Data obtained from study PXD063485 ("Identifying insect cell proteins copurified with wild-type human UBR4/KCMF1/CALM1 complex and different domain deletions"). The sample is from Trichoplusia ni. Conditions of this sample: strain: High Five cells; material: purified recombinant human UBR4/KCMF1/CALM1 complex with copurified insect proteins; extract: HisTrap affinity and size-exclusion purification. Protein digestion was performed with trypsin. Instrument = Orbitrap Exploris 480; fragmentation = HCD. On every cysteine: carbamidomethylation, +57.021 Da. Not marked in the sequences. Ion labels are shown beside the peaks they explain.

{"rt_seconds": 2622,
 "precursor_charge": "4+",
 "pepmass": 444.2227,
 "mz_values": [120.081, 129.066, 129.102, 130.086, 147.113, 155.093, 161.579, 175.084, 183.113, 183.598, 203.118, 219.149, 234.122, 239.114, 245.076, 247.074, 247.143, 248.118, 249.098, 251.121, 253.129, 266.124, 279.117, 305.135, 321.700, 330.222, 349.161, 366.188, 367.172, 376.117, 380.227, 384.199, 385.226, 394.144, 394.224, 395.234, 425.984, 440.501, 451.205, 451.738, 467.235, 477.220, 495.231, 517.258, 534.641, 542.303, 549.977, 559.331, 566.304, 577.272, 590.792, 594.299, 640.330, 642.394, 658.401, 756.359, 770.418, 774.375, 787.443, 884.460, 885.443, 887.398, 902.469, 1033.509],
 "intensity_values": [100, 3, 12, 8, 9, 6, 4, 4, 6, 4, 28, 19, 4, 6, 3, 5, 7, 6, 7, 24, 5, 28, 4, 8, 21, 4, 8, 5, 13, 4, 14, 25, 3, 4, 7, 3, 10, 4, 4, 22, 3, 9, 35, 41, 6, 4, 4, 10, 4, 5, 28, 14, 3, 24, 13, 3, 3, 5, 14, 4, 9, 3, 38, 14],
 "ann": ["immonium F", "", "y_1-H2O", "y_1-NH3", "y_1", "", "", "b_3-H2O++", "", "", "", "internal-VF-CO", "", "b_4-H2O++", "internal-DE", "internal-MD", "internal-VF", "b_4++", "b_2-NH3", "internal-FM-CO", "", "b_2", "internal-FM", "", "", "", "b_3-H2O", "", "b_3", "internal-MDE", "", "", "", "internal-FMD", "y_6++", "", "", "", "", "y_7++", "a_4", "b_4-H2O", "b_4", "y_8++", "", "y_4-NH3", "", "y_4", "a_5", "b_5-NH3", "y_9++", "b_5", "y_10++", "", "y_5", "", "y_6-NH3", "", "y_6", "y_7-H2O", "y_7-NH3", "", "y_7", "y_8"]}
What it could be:
#1 HQTQVFMDEVRQQK 99%
Modifications: none | Monoisotopic mass: 1772.8628 Da | Precursor mass error: -0.6 ppm | Intensity explained: 73% | Bond coverage: 10 of 13 | Source protein: Eukaryotic translation initiation factor 3 subunit L (LOC113496841, A0A7E5VUJ5) | Position in protein: 413-426 | Neutral mass: 1772.862 Da | Residues whose order the peaks leave open: H1-Q2, R11-Q13